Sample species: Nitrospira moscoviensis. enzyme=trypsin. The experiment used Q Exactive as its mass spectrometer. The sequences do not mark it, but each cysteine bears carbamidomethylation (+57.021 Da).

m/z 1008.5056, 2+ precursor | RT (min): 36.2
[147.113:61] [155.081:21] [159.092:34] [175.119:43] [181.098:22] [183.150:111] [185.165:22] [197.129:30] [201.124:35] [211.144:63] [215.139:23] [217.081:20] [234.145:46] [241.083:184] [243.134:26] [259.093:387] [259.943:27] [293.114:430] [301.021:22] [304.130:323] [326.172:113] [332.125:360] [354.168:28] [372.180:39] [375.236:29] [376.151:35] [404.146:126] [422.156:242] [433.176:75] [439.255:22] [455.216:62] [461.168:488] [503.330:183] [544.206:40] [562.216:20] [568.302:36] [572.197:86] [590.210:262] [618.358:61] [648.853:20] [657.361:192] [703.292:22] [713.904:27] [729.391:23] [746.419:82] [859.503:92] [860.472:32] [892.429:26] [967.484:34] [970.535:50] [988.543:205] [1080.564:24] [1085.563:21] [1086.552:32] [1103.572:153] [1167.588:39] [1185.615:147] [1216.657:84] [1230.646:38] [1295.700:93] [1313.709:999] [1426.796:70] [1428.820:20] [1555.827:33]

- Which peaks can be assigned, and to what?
  147.113 -> y1 +K, 234.145 -> y2 +S, 503.330 -> y4 +RL, 618.358 -> y5 +D, 746.419 -> y6 +Q, 859.503 -> y7 +L, 988.543 -> y8 +E, 1103.572 -> y9 +D, 1216.657 -> y10 +L, 1313.709 -> y11 +P, 657.361 -> y11(2+), 1426.796 -> y12 +L, 713.904 -> y12(2+), 1555.827 -> y13 +E, 332.125 -> b3 +[-17.0265]-QGY, 461.168 -> b4 +E, 590.210 -> b5 +E, 703.292 -> b6 +L, 729.391 -> y6-NH3, 970.535 -> y8-H2O, 1085.563 -> y9-H2O, 1086.552 -> y9-NH3, 1295.700 -> y11-H2O, 572.197 -> b5-H2O, 304.130 -> a3, 562.216 -> a5, 183.150 -> int(LP-CO), 201.124 -> int(LS), 211.144 -> int(LP), 215.139 -> int(EL-CO), 241.083 -> int(EE-H2O), 243.134 -> int(EL), 259.093 -> int(EE), 293.114 -> int(YE), 326.172 -> int(PLD), 354.168 -> int(EEL-H2O), 372.180 -> int(EEL), 404.146 -> int(YEE-H2O), 422.156 -> int(YEE), 439.255 -> int(LPLD), 455.216 -> int(PLDE), 568.302 -> int(PLDEL)

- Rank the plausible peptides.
  [-17.0265]-QGYEELPLDELQDRLSK
ID confidence: confident
Lower-ranked matches: none

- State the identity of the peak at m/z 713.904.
  Ion y12(2+) is the peak at m/z 713.904: the last 12 residues (LPLDELQDRLSK), charge 2+.

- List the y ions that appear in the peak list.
  y1, y2, y4, y5, y6, y7, y8, y9, y10, y11, y12 and y13.

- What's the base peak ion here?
  m/z 1313.709, ion y11, the last 11 residues (PLDELQDRLSK), charge 1+.

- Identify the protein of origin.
  Uncharacterized protein (NITMOv2_3174, A0A0K2GF39), residues 59 to 75.